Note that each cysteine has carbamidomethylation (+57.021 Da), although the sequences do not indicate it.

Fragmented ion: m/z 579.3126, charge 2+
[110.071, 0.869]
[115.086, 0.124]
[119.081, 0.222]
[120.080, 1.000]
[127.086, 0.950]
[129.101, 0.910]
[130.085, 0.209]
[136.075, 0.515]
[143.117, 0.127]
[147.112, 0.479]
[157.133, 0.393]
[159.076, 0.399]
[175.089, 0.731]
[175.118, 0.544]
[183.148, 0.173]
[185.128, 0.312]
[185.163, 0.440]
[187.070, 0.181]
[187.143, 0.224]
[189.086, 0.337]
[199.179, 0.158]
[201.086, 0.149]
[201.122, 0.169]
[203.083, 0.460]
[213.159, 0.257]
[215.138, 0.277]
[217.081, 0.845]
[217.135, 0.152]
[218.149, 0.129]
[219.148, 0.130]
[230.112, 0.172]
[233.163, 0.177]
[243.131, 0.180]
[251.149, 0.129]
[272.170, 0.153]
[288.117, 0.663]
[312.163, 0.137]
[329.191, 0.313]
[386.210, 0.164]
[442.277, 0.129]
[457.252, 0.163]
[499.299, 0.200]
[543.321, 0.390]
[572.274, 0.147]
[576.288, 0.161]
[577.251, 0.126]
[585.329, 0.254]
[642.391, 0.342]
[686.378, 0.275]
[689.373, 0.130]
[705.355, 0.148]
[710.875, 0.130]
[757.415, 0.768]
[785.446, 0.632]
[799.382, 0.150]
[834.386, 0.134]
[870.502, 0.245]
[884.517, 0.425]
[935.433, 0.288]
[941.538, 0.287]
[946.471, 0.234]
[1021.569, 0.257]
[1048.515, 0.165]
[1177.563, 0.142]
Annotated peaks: 175.12 is y1, 329.19 is y3, 442.28 is y4, 543.32 is y5, 642.39 is y6, 757.42 is y7, 870.50 is y8, 941.54 is y9, 217.08 is b2, 288.12 is b3, 312.16 is y3-NH3, 189.09 is a2
Possible sequences:
* SEAIDVTLPGR 99%
Modified residues: none | Calculated monoisotopic mass: 1156.6088 Da | Intensity explained: 25% | Backbone bonds with an ion: 8 of 10 | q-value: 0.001

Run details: Experimental condition: organism: human gut metagenome; material: feces (ex vivo cultured gut microbiota). Protease used: trypsin. Instrument: Orbitrap Exploris 480, HCD.